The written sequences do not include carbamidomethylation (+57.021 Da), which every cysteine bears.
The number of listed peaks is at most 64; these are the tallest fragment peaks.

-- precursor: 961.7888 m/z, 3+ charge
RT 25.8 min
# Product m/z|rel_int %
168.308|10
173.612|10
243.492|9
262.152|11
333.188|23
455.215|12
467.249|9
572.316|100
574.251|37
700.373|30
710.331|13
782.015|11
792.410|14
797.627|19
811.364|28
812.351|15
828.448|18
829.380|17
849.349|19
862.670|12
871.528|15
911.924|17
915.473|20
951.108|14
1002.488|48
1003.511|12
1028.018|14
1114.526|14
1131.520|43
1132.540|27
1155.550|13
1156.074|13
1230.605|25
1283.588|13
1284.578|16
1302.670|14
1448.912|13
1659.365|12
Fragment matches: 262.15 -> y2 | 333.19 -> y3 | 455.22 -> int(PVEE) | 572.32 -> y6 | 574.25 -> b5 | 700.37 -> y7 | 811.36 -> b8-H2O | 812.35 -> b8-NH3 | 828.45 -> y8 | 829.38 -> b8 | 915.47 -> y9 | 1002.49 -> y10 | 1028.02 -> y20^2+ | 1114.53 -> y11-NH3 | 1131.52 -> y11 | 1155.55 -> y23^2+ | 1230.61 -> y12 | 1283.59 -> b12
Proposed sequence: TEQNTPSAPVEEPTTAVESSQQPAAASR - probable
Mods: none; Elemental formula: C118H191N35O49; Theoretical neutral mass: 2882.3530 Da; Precursor mass error: -2.9 ppm; Matched intensity: 63%; Backbone bonds with an ion: 12 of 27; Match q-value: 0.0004

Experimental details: The peptides come from proteins digested with trypsin. These are HCD spectra acquired on LTQ Orbitrap Elite.